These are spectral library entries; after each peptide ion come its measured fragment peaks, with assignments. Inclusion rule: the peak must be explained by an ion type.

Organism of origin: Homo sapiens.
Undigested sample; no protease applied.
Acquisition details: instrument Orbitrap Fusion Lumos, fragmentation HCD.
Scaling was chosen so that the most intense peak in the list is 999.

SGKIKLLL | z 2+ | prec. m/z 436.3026
<peak mz="117.066" i="133"/> a2;<peak mz="132.102" i="609"/> y1;<peak mz="145.061" i="179"/> b2;
<peak mz="186.124" i="301"/> internal GK;<peak mz="227.175" i="196"/> y2-H2O;<peak mz="242.186" i="246"/> internal KI;
<peak mz="245.186" i="434"/> y2;<peak mz="273.156" i="316"/> b3;<peak mz="305.208" i="505"/> b6-H2O^2;
<peak mz="314.213" i="434"/> b6^2;<peak mz="355.270" i="295"/> internal IKL;<peak mz="355.763" i="178"/> y6-NH3^2;
<peak mz="364.275" i="217"/> y6^2;<peak mz="368.229" i="255"/> b4-H2O;<peak mz="370.755" i="713"/> b7^2;
<peak mz="386.240" i="697"/> b4;<peak mz="392.786" i="314"/> y7^2;<peak mz="427.297" i="86"/> prec-H2O^2;
<peak mz="468.355" i="179"/> y4-H2O;<peak mz="483.364" i="94"/> internal KIKL;<peak mz="486.365" i="324"/> y4;
<peak mz="514.335" i="257"/> b5;<peak mz="599.454" i="424"/> y5;<peak mz="609.408" i="418"/> b6-H2O;
<peak mz="627.419" i="999"/> b6;<peak mz="722.493" i="115"/> b7-H2O;<peak mz="727.549" i="107"/> y6;
<peak mz="740.503" i="531"/> b7
Confidence: 98%

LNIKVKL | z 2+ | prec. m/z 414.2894
<peak mz="132.102" i="474"/> y1;<peak mz="200.139" i="314"/> a2;<peak mz="211.108" i="253"/> b2-NH3;
<peak mz="228.134" i="981"/> b2;<peak mz="242.186" i="245"/> y2-H2O;<peak mz="260.197" i="473"/> y2;
<peak mz="341.218" i="115"/> b3;<peak mz="341.254" i="208"/> y3-H2O;<peak mz="356.228" i="132"/> internal NIK;
<peak mz="356.266" i="164"/> internal KVK;<peak mz="357.747" i="285"/> y6^2;<peak mz="359.265" i="301"/> y3;
<peak mz="405.775" i="81"/> prec-NH3^2;<peak mz="455.297" i="497"/> internal NIKV;<peak mz="469.349" i="131"/> y4-H2O;
<peak mz="487.360" i="612"/> y4;<peak mz="568.382" i="238"/> b5;<peak mz="600.444" i="604"/> y5;
<peak mz="697.463" i="200"/> y6-NH3;<peak mz="714.487" i="999"/> y6
Confidence: 90%

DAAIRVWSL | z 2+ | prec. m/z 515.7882
<peak mz="132.102" i="363"/> y1;<peak mz="159.076" i="629"/> a2;<peak mz="159.092" i="130"/> imm W;
<peak mz="187.071" i="535"/> b2;<peak mz="201.123" i="58"/> y2-H2O;<peak mz="219.134" i="375"/> y2;
<peak mz="258.108" i="233"/> b3;<peak mz="286.155" i="41"/> internal VW;<peak mz="527.293" i="162"/> b5;
<peak mz="598.369" i="88"/> a6;<peak mz="626.365" i="215"/> b6;<peak mz="660.383" i="419"/> y5;
<peak mz="773.467" i="557"/> y6;<peak mz="784.446" i="207"/> a7;<peak mz="812.442" i="403"/> b7;
<peak mz="844.504" i="999"/> y7;<peak mz="871.482" i="76"/> a8;<peak mz="881.466" i="120"/> b8-H2O;
<peak mz="899.475" i="280"/> b8
Confidence: 99%

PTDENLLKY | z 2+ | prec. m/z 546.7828
<peak mz="136.076" i="999"/> imm Y;<peak mz="171.113" i="450"/> a2;<peak mz="182.081" i="938"/> y1;
<peak mz="199.108" i="182"/> b2;<peak mz="310.176" i="663"/> y2;<peak mz="359.119" i="165"/> internal DEN;
<peak mz="443.180" i="147"/> b4;<peak mz="557.221" i="280"/> b5;<peak mz="642.311" i="264"/> a6;
<peak mz="653.274" i="164"/> b6-NH3;<peak mz="670.302" i="487"/> b6;<peak mz="755.397" i="190"/> a7;
<peak mz="783.387" i="182"/> b7;<peak mz="894.454" i="511"/> y7;<peak mz="995.506" i="625"/> y8
Confidence: 99%

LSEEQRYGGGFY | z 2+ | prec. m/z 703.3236
<peak mz="120.081" i="701"/> imm F;<peak mz="136.076" i="392"/> imm Y;<peak mz="173.129" i="279"/> a2;
<peak mz="182.081" i="508"/> y1;<peak mz="183.113" i="125"/> b2-H2O;<peak mz="199.072" i="75"/> internal SE-H2O;
<peak mz="201.124" i="217"/> b2;<peak mz="217.082" i="101"/> internal SE;<peak mz="258.109" i="76"/> internal EQ;
<peak mz="312.155" i="142"/> b3-H2O;<peak mz="319.140" i="61"/> internal GGGF;<peak mz="329.150" i="247"/> y2;
<peak mz="330.166" i="49"/> b3;<peak mz="346.124" i="76"/> internal SEE;<peak mz="743.366" i="200"/> b6;
<peak mz="819.379" i="256"/> y7;<peak mz="878.440" i="53"/> a7;<peak mz="906.436" i="113"/> b7;
<peak mz="930.416" i="87"/> y8-NH3;<peak mz="947.440" i="512"/> y8;<peak mz="963.449" i="118"/> b8;
<peak mz="1020.479" i="169"/> b9;<peak mz="1049.498" i="127"/> a10;<peak mz="1058.471" i="91"/> y9-H2O;
<peak mz="1060.477" i="84"/> b10-NH3;<peak mz="1076.479" i="488"/> y9;<peak mz="1077.493" i="999"/> b10;
<peak mz="1187.511" i="91"/> y10-H2O;<peak mz="1196.568" i="342"/> a11;<peak mz="1205.521" i="673"/> y10;
<peak mz="1224.565" i="362"/> b11;<peak mz="1274.547" i="76"/> y11-H2O;<peak mz="1275.539" i="79"/> y11-NH3;
<peak mz="1292.554" i="713"/> y11
Confidence: 99%

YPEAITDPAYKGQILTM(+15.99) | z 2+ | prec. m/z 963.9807
<peak mz="136.076" i="259"/> imm Y;<peak mz="166.053" i="415"/> y1;<peak mz="186.087" i="89"/> internal GQ;
<peak mz="199.108" i="111"/> internal PE-CO;<peak mz="201.087" i="121"/> internal EA;<peak mz="227.103" i="422"/> internal PE;
<peak mz="233.128" i="407"/> a2;<peak mz="249.090" i="100"/> y2-H2O;<peak mz="261.124" i="488"/> b2;
<peak mz="267.100" i="775"/> y2;<peak mz="298.140" i="939"/> internal PEA;<peak mz="299.171" i="147"/> internal GQI;
<peak mz="332.161" i="133"/> internal PAY;<peak mz="362.173" i="156"/> a3;<peak mz="380.184" i="190"/> y3;
<peak mz="390.166" i="598"/> b3;<peak mz="411.223" i="409"/> internal PEAI;<peak mz="427.266" i="117"/> internal KGQI;
<peak mz="433.208" i="306"/> a4;<peak mz="460.255" i="172"/> internal PAYK;<peak mz="461.203" i="968"/> b4;
<peak mz="546.292" i="603"/> a5;<peak mz="574.288" i="395"/> b5;<peak mz="627.298" i="303"/> internal PEAITD;
<peak mz="645.336" i="230"/> internal PAYKGQ;<peak mz="657.325" i="142"/> b6-H2O;<peak mz="675.335" i="134"/> b6;
<peak mz="772.348" i="97"/> b7-H2O;<peak mz="790.361" i="740"/> b7;<peak mz="806.444" i="195"/> y7;
<peak mz="873.446" i="96"/> y16-H2O^2;<peak mz="958.448" i="189"/> b9;<peak mz="969.510" i="93"/> y8;
<peak mz="1073.599" i="410"/> y10-CH4SO;<peak mz="1119.588" i="130"/> y10-H2O;<peak mz="1137.597" i="999"/> y10;
<peak mz="1188.626" i="143"/> y11-CH4SO;<peak mz="1252.627" i="232"/> y11;<peak mz="1289.669" i="201"/> y12-CH4SO;
<peak mz="1353.673" i="332"/> y12;<peak mz="1434.683" i="112"/> b13;<peak mz="1466.757" i="106"/> y13;
<peak mz="1467.757" i="112"/> y13 13C;<peak mz="1547.768" i="107"/> b14;<peak mz="1548.763" i="137"/> b14 13C
Confidence: 98%